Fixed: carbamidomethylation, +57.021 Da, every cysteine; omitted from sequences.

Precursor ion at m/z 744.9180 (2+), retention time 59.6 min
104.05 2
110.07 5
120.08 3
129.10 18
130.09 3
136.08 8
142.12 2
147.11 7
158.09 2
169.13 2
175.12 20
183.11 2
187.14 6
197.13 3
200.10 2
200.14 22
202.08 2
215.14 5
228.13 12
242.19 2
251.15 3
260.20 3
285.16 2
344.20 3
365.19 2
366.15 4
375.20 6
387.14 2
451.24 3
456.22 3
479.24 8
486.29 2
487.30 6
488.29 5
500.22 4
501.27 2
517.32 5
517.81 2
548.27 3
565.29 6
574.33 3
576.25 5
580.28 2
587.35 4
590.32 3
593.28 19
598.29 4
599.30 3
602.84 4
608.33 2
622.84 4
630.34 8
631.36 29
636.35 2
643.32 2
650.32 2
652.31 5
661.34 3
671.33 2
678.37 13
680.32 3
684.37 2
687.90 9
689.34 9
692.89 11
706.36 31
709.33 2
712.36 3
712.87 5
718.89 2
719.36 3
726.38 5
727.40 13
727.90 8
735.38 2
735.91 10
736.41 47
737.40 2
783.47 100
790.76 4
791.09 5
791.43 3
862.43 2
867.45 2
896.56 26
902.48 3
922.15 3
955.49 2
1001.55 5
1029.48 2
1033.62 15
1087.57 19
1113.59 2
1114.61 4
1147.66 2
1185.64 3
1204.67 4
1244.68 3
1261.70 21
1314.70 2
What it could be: {"NIGGNHLPVVIAER": "99%"}
Modified residues: none
Formula: C65H109N21O19
Precursor error: +0.4 ppm
Intensity explained: 65%
Bonds covered: 11 of 13
Protein: 4-hydroxy-3-methylbut-2-en-1-yl diphosphate synthase (flavodoxin) (ispG, A0A6N2WAY4)
Species: Bacteroides intestinalis
Neutral mass: 1487.821 Da
Residues whose order the peaks leave open: P8-V9, A12-E13
Explained peaks: {"783.47": "y7", "736.41": "parent-NH3^2", "706.36": "b7", "631.36": "y12^2", "896.56": "y8", "200.14": "a2", "1261.70": "y12", "175.12": "y1", "593.28": "b6", "1033.62": "y9", "678.37": "a7", "228.13": "b2", "735.91": "parent-H2O^2", "689.34": "b7-NH3", "687.90": "y13^2", "565.29": "a6", "375.20": "y3", "488.29": "y4", "517.32": "y9^2", "110.07": "immonium H", "1001.55": "b10", "576.25": "b6-NH3", "587.35": "y5", "602.84": "y11^2", "622.84": "y12-NH3^2", "1204.67": "y11", "366.15": "internal-GGNH", "456.22": "b5", "574.33": "y10^2", "902.48": "b9", "251.15": "internal-HL", "197.13": "internal-PV", "1244.68": "y12-NH3", "1147.66": "y10", "1314.70": "b13", "169.13": "internal-PV-CO", "285.16": "b3", "501.27": "b10^2", "158.09": "y1-NH3", "365.19": "internal-NHL"}

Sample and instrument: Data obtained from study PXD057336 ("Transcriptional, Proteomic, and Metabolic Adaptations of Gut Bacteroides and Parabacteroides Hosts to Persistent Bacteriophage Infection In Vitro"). Digested with trypsin. Spectra from Orbitrap Exploris 480, fragmentation method HCD.